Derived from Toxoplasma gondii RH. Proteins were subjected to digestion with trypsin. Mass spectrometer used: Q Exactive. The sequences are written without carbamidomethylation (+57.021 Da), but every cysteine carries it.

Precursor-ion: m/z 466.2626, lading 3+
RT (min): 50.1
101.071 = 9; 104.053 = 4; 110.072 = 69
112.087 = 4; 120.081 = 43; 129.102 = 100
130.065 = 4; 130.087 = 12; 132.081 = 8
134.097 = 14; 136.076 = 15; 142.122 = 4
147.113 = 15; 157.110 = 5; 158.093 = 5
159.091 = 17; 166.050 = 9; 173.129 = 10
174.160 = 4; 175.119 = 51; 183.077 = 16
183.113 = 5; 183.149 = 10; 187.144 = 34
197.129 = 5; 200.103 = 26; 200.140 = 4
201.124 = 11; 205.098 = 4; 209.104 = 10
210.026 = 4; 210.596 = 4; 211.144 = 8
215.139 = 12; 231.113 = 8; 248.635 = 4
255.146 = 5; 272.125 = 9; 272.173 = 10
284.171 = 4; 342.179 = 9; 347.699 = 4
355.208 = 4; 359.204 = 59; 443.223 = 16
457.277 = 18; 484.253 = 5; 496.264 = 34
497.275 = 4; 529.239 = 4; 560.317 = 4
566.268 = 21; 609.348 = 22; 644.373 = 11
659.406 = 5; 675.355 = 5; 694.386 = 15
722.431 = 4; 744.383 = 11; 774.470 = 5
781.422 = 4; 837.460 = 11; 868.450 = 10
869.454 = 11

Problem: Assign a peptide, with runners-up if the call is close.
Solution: KQFGVDILHPSR
Confidence: 99%

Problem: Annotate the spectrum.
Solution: 101.071 Q immonium, 110.072 H immonium, 112.087 R-NH3 immonium, 120.081 b2-H2O++, 157.110 y1-H2O, 158.093 y1-NH3, 175.119 y1, 248.635 y4++, 272.125 int(GVD), 342.179 y3-NH3, 359.204 y3, 496.264 y4, 497.275 y9++, 560.317 b5, 609.348 y5, 675.355 b6, 722.431 y6, 837.460 y7